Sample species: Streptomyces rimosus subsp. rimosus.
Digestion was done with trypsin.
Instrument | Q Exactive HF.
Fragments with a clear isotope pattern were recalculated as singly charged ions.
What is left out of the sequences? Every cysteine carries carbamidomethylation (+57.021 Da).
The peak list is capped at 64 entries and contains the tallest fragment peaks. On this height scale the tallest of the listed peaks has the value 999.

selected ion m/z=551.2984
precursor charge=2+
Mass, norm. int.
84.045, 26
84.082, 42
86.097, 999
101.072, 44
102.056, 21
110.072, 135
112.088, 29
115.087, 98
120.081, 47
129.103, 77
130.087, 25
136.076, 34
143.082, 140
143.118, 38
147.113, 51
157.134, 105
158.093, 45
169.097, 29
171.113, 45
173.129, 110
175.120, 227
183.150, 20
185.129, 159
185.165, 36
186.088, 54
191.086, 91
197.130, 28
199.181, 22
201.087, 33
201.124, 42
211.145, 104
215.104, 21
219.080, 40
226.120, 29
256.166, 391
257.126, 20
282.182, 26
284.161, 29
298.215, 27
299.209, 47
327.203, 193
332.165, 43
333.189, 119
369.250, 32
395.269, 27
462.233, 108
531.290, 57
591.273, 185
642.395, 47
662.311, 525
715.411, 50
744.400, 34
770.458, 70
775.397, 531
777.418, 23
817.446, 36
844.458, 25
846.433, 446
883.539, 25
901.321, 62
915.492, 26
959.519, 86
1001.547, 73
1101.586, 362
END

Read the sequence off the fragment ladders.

For precursor m/z 551.2984 and charge 2+: neutral mass 1100.582 Da.

The y series is read from the C-terminus and starts from water plus a proton (19.018):
y1 175.120: +156.102 = R
y3 333.189: +158.069 = a gap that could be A + S, or G + T
y4 462.233: +129.044 = E
y5 591.273: +129.040 = E
y6 662.311: +71.038 = A
y7 775.397: +113.086 = L/I
y8 846.433: +71.036 = A
y9 959.519: +113.086 = L/I
From the last y ion up to MH+: 142.07 = possibly A + A

b series (read from the N-terminus; start 1.007, a proton):
b2 143.082: +142.075 = possibly A + A
b3 256.166: +113.084 = L/I
b4 327.203: +71.037 = A

So far the sequence reads {142.075}LALAEE{158.069}R, with masses in place of the unread parts. Leu and Ile weigh the same, so both are written L.

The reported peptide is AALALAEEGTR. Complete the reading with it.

AA accounts for the 142.075 gap (calc. 142.074).
GT accounts for the 158.069 gap (calc. 158.069).
Whole peptide: calculated 1100.583 Da, measured 1100.582.

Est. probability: 99%
Annotated peaks:
ion	m/z
y(1)	175.120
y(3)	333.189
y(4)	462.233
y(5)	591.273
y(6)	662.311
y(7)	775.397
y(8)	846.433
y(9)	959.519
b(2)	143.082
b(3)	256.166
b(4)	327.203
y(1)-NH3	158.093
a(2)	115.087
a(4)	299.209
p	1101.586
internal AL-CO	157.134
internal AL	185.129
internal AE	201.087
internal LAL	298.215
internal ALAL	369.250
imm. E-H2O	84.045
imm. L/I	86.097
imm. E	102.056
imm. R-NH3	112.088